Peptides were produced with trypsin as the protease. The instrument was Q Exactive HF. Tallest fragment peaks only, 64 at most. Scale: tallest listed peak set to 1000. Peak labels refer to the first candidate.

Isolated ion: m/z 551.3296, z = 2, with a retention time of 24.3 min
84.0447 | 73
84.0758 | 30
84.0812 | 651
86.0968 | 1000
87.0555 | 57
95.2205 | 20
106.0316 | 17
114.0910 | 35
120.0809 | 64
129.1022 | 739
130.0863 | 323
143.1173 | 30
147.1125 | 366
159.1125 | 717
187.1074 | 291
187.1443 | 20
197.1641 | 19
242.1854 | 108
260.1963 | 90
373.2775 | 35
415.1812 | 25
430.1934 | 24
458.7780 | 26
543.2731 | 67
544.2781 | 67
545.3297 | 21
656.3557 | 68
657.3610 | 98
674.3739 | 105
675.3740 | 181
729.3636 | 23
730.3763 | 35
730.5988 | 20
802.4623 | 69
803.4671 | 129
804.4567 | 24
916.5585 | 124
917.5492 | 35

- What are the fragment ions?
  147.1125 y1, 260.1963 y2, 373.2775 y3, 545.3297 y5, 674.3739 y6, 802.4623 y7, 187.1074 b2, 729.3636 b7, 129.1022 y1-H2O, 130.0863 y1-NH3, 242.1854 y2-H2O, 656.3557 y6-H2O, 159.1125 a2, 415.1812 internal-EGDI, 430.1934 internal-KEGD, 84.0447 imm E-H2O, 84.0812 imm K-NH3, 86.0968 imm L/I

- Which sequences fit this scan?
  SVLKEGDILK [firm]

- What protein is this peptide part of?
  Scol-GGT (A0A646QER6, Hemiscolopendra marginata), residues 203 to 212 (shared; other genes: 1).

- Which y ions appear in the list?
  y1, y2, y3, y5, y6 and y7.

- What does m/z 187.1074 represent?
  It is b2 at m/z 187.1074: the first 2 residues (SV), charge 1+.

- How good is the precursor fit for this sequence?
  Calculation gives m/z 551.3293, hence an error of +0.5 ppm.